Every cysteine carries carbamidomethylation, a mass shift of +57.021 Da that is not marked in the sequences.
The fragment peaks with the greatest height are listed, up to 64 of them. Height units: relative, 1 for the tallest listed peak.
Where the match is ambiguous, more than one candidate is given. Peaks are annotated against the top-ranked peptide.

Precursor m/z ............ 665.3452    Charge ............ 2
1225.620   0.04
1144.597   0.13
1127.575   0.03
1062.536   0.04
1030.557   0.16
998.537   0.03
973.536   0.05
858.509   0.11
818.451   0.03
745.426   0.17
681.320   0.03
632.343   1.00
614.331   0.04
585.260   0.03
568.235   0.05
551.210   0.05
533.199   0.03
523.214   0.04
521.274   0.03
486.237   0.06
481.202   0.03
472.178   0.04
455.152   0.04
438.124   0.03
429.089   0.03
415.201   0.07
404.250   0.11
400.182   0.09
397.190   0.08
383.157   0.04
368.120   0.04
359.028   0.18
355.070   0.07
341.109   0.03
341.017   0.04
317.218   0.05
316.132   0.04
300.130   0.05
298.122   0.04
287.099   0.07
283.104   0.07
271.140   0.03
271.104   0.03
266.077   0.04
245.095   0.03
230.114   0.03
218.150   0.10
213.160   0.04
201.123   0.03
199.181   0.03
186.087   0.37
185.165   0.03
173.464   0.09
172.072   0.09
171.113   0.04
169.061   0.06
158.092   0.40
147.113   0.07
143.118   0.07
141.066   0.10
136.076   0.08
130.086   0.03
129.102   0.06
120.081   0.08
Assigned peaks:
147.113: y1 +K
218.150: y2 +A
317.218: y3 +V
404.250: y4 +S
632.343: y6 +PM
745.426: y7 +I
858.509: y8 +L
973.536: y9 +D
1030.557: y10 +G
1144.597: y11 +N
186.087: b2 +NA
300.130: b3 +N
472.178: b5 +GD
585.260: b6 +L
129.102: y1-H2O
130.086: y1-NH3
201.123: y2-NH3
614.331: y6-H2O
1127.575: y11-NH3
169.061: b2-NH3
283.104: b3-NH3
455.152: b5-NH3
568.235: b6-NH3
681.320: b7-NH3
158.092: a2
143.118: int VA-CO
171.113: int VA
172.072: int NG
287.099: int NGD
298.122: int PMS-H2O
316.132: int PMS
400.182: int NGDL
415.201: int PMSV
486.237: int PMSVA
Ranking:
* NANGDLIPMSVAK (99%)
Mods: none
Chemical formula: C56H96N16O19S
Residues the ladder does not order: N1-A2, P8-M9

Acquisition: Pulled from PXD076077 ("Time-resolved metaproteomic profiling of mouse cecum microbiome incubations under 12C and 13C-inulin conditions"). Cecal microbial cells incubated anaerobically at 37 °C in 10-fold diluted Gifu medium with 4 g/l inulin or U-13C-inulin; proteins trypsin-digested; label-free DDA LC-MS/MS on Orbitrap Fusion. Digest: trypsin. Mass spectrometer: Orbitrap Fusion. Fragmentation method: HCD.